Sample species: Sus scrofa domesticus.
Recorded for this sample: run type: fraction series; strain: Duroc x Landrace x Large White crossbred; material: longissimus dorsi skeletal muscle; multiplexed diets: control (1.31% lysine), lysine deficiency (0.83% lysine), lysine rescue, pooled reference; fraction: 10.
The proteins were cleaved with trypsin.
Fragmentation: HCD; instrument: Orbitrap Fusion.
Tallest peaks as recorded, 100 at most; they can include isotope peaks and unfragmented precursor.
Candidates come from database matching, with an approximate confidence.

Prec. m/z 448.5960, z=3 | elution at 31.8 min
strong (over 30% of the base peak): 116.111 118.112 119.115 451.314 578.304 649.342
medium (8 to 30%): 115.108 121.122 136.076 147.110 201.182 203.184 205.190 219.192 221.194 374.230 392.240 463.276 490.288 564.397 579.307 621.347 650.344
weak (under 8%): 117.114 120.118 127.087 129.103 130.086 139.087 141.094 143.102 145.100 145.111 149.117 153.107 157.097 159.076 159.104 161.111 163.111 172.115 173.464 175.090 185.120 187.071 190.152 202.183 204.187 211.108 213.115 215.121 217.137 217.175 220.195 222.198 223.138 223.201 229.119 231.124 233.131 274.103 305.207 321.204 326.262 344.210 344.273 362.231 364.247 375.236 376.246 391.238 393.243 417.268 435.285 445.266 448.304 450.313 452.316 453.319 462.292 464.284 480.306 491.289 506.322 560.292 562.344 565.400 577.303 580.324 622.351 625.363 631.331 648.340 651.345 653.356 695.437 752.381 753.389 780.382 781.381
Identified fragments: y1+ 451.314, y2+ 564.397, y3+ 695.437, b1+ 392.240, b2+ 463.276, b3+ 578.304, b4+ 649.342, b5+ 780.382, b2-H2O+ 445.266, b3-H2O+ 560.292, b4-H2O+ 631.331, a1+ 364.247, a2+ 435.285, a4+ 621.347, a5+ 752.381, int. AD-CO 159.076, int. AD 187.071, reporter 115.108, reporter 116.111, reporter 117.114, reporter 118.112, reporter 119.115, reporter 120.118, reporter 121.122, b1+ M+1 393.243, y1+ M+1 452.316, y1+ M+2 453.319, b2+ M+1 464.284, y2+ M+1 565.400, b3+ M+1 579.307, a4+ M+1 622.351, b4+ M+1 650.344, b4+ M+2 651.345, a5+ M+1 753.389, b5+ M+1 781.381
Best hit: (+304.21)-SADAMLK(+304.21)
Confidence: 0.99
PTMs: an iTRAQ 8-plex tag on the N-terminus and an iTRAQ 8-plex tag on K7; Chemical formula: C44[13C]14H102N14[15N]2O17S; Precursor error: -5.8 ppm; Precursor neutral mass: 1342.766 Da; Residues whose order the peaks leave open: none